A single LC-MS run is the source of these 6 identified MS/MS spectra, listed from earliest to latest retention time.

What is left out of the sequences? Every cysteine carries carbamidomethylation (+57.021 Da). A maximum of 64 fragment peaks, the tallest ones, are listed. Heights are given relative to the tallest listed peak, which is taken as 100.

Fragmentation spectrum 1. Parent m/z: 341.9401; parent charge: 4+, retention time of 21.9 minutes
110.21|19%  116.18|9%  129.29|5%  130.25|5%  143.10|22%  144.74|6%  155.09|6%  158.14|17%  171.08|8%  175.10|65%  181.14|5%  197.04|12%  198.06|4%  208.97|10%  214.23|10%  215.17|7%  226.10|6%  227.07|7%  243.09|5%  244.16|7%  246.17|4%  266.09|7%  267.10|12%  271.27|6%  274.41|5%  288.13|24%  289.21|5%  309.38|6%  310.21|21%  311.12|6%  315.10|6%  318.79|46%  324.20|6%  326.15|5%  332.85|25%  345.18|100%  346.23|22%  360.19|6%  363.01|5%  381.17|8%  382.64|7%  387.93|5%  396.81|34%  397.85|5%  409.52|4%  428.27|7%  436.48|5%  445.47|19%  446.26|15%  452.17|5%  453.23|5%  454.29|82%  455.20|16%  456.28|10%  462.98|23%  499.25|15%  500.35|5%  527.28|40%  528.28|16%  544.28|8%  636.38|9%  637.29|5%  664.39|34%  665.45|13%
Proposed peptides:
1. GREIAHQDIGLR (0.99)
Chemical formula: C57H97N21O18
Measured neutral mass: 1363.731 Da
Order taken from the database: G1-R2, E3-A5
Ion assignments:
175.10: y1
197.04: b2-NH3
214.23: b2
288.13: y2
326.15: b3-NH3
332.85: b6++
345.18: y3
396.81: b7++
454.29: b8++
499.25: a5
527.28: b5
528.28: b5 isotope
664.39: b6
665.45: b6 isotope

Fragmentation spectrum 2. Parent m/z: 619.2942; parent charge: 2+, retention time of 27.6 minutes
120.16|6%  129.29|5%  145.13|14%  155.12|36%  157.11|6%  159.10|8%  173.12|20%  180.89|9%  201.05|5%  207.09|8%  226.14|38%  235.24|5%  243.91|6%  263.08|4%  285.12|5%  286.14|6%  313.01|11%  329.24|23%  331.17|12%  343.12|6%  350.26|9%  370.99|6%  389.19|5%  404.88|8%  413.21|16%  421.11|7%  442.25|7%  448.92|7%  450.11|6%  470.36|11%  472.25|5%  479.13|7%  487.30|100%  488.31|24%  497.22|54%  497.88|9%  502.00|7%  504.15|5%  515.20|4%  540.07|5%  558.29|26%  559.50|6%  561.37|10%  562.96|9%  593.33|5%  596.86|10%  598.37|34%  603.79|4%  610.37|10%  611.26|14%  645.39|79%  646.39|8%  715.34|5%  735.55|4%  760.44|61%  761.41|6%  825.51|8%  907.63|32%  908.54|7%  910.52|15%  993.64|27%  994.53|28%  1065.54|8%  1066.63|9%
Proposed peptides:
1. ATASFDSAPGASR (0.99)
Chemical formula: C51H80N16O20
Measured neutral mass: 1236.574 Da
Order taken from the database: A1-T2, P9-R13
Ion assignments:
120.16: imm(F)
145.13: a2
155.12: b2-H2O
157.11: y1-H2O
173.12: b2
226.14: b3-H2O
331.17: b4
470.36: y5-NH3
487.30: y5
488.31: y5 isotope
497.88: y10++
558.29: y6
593.33: b6
610.37: prec-H2O++
645.39: y7
646.39: y7 isotope
760.44: y8
761.41: y8 isotope
907.63: y9
908.54: y9 isotope
994.53: y10
1065.54: y11

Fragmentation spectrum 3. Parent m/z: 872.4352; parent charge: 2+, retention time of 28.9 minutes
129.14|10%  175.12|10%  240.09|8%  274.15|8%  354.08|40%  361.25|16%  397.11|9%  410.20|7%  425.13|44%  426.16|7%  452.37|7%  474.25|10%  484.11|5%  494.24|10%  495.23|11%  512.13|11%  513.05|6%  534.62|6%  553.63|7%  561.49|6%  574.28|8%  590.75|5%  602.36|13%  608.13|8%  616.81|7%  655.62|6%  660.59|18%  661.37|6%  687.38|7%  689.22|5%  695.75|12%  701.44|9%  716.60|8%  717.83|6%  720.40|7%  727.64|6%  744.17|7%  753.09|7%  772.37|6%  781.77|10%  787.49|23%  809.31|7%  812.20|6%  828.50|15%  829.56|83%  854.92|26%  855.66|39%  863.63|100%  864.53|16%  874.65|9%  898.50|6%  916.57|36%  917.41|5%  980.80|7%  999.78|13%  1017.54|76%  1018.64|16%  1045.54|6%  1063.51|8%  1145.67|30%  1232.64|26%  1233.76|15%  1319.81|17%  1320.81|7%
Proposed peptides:
1. (pyro)-QQNASSKTEANQLSVR (0.99)
Chemical formula: C70H118N24O28
Measured neutral mass: 1742.856 Da
Order taken from the database: Q1-Q2
Ion assignments:
175.12: y1
240.09: b2
274.15: y2
354.08: b3
361.25: y3
397.11: a4
425.13: b4
426.16: b4 isotope
474.25: y4
484.11: a5
494.24: b5-H2O
495.23: b5-NH3
512.13: b5
602.36: y5
616.81: y11++
660.59: y12++
695.75: y13++
716.60: y6
753.09: y14++
787.49: y7
828.50: b8
863.63: prec-H2O++
898.50: y8-H2O
916.57: y8
917.41: y8 isotope
1017.54: y9
1018.64: y9 isotope
1145.67: y10
1232.64: y11
1233.76: y11 isotope
1319.81: y12
1320.81: y12 isotope

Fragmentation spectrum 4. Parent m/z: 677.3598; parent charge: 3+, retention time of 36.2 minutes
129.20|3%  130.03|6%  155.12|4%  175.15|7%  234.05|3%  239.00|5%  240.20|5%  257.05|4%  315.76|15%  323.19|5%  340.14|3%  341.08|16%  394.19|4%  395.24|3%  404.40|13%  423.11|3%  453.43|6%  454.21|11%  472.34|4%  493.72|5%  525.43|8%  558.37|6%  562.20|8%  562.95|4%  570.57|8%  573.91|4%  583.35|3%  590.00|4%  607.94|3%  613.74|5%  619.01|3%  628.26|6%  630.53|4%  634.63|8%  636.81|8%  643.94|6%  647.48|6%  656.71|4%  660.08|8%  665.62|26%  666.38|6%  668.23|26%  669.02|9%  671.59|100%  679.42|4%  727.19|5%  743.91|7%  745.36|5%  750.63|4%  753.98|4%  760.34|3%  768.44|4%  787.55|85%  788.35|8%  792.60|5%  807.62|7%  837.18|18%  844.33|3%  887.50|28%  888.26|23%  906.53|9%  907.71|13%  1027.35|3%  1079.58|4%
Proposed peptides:
1. QQTVSEATAQKIDAEVRR (0.99)
Chemical formula: C83H144N28O31
Measured neutral mass: 2029.058 Da
Order taken from the database: A7-I12, A14-R17
Ion assignments:
175.15: y1
257.05: b2
315.76: y5++
340.14: b3-H2O
341.08: b3-NH3
525.43: y14+++
630.53: y5
671.59: prec-H2O+++
679.42: y12++
743.91: y13++
745.36: y6
787.55: y14++
837.18: y15++
887.50: y16++

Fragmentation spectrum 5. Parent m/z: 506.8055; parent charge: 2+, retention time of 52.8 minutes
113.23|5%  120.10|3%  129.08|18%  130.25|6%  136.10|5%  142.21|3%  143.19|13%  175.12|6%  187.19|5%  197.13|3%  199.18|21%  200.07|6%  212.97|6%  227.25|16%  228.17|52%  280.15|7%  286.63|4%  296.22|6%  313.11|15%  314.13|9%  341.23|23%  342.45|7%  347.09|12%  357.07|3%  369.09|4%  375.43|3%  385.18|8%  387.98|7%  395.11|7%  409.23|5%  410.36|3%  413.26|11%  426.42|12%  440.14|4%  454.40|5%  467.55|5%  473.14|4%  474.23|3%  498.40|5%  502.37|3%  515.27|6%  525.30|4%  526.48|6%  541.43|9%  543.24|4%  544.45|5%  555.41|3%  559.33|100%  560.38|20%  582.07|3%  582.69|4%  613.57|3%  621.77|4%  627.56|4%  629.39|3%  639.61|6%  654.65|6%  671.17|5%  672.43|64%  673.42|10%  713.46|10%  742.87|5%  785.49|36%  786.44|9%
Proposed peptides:
1. GGIIIPDTVK (0.90)
Chemical formula: C46H81N11O14
Measured neutral mass: 1011.596 Da
Order taken from the database: G1-I3, P6-D7, T8-K10
Ion assignments:
129.08: y1-H2O
228.17: b3
341.23: b4
347.09: y3
454.40: b5
559.33: y5
560.38: y5 isotope
672.43: y6
673.42: y6 isotope
785.49: y7
786.44: y7 isotope

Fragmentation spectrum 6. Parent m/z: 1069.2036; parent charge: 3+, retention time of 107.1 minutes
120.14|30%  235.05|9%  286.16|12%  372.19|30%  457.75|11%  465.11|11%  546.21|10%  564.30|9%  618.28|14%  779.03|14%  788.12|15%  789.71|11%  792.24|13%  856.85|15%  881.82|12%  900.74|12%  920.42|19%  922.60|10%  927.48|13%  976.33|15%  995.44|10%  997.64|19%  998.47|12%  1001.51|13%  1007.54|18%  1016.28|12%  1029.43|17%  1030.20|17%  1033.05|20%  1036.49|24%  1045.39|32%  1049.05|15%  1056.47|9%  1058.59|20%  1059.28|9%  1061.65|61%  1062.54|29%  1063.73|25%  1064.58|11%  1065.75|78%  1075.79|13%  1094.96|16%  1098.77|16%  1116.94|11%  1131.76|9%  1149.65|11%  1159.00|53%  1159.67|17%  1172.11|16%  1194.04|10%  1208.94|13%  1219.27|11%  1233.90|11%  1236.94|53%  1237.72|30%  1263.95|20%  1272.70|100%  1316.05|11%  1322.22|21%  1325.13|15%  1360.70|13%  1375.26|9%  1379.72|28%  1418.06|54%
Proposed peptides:
1. VSFDDVAGVEEAKEDLQEIVEFLRDPQK (0.90)
Chemical formula: C141H221N35O50
Measured neutral mass: 3204.589 Da
Order taken from the database: S2-D5, V6-A7, G8-V9, E10-I19, V20-D25, P26-K28
Ion assignments:
120.14: imm(F)
372.19: y3
546.21: b5-H2O
564.30: b5
1001.51: b10-H2O or y26-H2O+++
1036.49: y27+++
1131.76: y9
1159.00: y19++
1236.94: y21++
1418.06: b25++

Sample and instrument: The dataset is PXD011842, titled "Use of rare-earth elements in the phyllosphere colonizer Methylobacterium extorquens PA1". Organism of origin: Methylorubrum extorquens PA1. Sample conditions: strain: PA1; material: bacterial cells. Proteins were cut into peptides with trypsin. Spectra were recorded on Orbitrap Fusion using HCD fragmentation. Fragment tolerance: 0.5 m/z.